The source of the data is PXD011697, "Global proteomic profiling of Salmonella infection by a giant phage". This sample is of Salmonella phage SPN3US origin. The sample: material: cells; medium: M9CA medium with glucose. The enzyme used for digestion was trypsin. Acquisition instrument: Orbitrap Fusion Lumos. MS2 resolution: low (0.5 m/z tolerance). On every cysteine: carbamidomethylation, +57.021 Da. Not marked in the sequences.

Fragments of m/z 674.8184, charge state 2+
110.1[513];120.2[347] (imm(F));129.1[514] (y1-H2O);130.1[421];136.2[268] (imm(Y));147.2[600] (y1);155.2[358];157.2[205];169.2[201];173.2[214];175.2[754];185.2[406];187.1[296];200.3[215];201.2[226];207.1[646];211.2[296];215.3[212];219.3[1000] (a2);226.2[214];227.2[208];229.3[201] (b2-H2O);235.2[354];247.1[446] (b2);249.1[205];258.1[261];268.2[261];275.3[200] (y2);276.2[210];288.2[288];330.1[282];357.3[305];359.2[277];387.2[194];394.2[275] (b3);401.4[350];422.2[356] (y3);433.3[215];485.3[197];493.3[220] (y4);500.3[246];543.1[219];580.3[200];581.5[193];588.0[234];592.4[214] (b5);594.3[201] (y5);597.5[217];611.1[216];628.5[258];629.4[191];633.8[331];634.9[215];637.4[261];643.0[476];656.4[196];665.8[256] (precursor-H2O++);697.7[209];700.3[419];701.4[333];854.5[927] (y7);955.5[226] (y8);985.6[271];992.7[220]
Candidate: M[Oxidation]VM[Oxidation]TPYTAFQK 99%
Molecular formula: C60H93N13O18S2
Calculated monoisotopic mass: 1347.6203 Da
Precursor mass error: +1.4 ppm
Backbone bonds with an ion: 9 of 10
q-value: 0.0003
Neutral mass: 1347.622 Da